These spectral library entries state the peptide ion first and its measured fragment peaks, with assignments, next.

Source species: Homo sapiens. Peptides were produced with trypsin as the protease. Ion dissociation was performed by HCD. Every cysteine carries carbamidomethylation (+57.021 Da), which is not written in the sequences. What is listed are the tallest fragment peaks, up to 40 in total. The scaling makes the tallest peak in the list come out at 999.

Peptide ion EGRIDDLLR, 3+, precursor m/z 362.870
* 115.09:24
* 116.07:28
* 120.08:22
* 134.99:100
* 149.03:221
* 156.12:53
* 158.09:57 y1-NH3+
* 173.13:187
* 175.12:523 y1+
* 192.95:121
* 201.13:90
* 205.63:132
* 214.00:97
* 232.01:62
* 242.00:32
* 255.99:23
* 271.18:106 y2-NH3+
* 277.15:29 b5-H2O++
* 280.13:27
* 288.21:999 y2+
* 297.17:32
* 325.17:431 b3-H2O+
* 342.19:119
* 359.19:80
* 393.23:69
* 401.29:338 y3+
* 410.26:158
* 411.27:28
* 438.25:303 b4-H2O+
* 455.28:27
* 479.28:141 y8++
* 498.31:24 y4-H2O+
* 516.32:236 y4+
* 524.27:212
* 553.28:303 b5-H2O+
* 596.32:68
* 631.35:80 y5+
* 650.30:135
* 668.31:724 b6-H2O+
* 686.31:67 b6+
Estimated confidence: very high